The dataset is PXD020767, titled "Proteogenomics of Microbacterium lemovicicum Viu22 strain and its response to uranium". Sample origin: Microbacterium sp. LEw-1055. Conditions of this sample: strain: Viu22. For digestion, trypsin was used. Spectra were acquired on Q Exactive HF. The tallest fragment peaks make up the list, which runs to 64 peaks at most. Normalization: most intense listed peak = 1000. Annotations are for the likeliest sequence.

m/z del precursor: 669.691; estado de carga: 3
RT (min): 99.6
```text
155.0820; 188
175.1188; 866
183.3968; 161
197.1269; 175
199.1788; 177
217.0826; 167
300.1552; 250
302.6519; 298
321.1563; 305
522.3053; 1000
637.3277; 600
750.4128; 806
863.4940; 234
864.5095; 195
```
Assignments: 175.1188: y1 +R, 522.3053: y4 +ALY, 637.3277: y5 +D, 750.4128: y6 +I, 863.4940: y7 +I, 321.1563: y2-NH3, 300.1552: internal-IDA
Match: IKVNSMVDEQIIDALYR 0.90
Mods: none
Formula: C88H147N23O28S
Calculated monoisotopic mass: 2006.0507 Da
Matched intensity: 75%
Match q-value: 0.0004
Measured neutral mass: 2006.051 Da
Stretches of unproven order: I1-Q10, A14-Y16